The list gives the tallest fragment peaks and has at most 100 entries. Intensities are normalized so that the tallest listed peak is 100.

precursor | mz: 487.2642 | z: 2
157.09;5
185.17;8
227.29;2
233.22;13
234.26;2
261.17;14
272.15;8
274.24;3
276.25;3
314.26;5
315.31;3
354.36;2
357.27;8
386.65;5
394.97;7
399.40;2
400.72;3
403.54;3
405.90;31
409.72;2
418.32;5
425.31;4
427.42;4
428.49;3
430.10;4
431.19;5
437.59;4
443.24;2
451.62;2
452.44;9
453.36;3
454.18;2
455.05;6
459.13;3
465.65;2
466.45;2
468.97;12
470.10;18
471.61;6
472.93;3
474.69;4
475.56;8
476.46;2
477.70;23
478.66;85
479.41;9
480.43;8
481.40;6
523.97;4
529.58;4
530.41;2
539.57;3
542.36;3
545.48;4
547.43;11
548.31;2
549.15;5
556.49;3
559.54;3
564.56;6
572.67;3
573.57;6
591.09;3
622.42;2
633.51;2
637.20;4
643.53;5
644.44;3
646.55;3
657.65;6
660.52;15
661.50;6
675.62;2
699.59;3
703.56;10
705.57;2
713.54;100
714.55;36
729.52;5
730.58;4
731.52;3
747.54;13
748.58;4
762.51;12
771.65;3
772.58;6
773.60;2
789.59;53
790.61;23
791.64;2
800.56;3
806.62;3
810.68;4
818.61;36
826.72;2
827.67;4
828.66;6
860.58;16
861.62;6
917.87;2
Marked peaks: y2+ +EK (276.25) | y4+ +AA (418.32) | y5+ +E (547.43) | y6+ +I (660.52) | y7+ +E (789.59) | y8+ +A (860.58) | b2+ +IA (185.17) | b3+ +E (314.26) | b4+ +I (427.42) | b5+ +E (556.49) | parent-H2O++ (478.66) | y5+ isotope (548.31) | y6+ isotope (661.50) | y7+ isotope (790.61) | y8+ isotope (861.62)
Peptide: IAEIEAAEK
Confidence in the match: very high, 98%
Also possible: none found
Chemical formula: C42H72N10O16
Calculated monoisotopic mass: 972.5128 Da
Precursor mass error: +1.1 ppm
Backbone bonds with an ion: 6 of 8
Residues whose order the peaks leave open: E8-K9

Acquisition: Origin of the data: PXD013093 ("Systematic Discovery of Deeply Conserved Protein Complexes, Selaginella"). Biological source: Selaginella moellendorffii. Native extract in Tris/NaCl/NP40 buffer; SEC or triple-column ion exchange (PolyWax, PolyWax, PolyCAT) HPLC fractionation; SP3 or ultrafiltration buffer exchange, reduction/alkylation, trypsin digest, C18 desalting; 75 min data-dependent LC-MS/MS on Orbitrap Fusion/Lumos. The sample: run type: fraction series; material: green tissue; extract: native protein extract, size exclusion chromatography; fraction: SEC fraction 04. Cleavage enzyme: trypsin. Acquisition instrument: Orbitrap Fusion Lumos. MS2 resolution: low (0.5 m/z tolerance).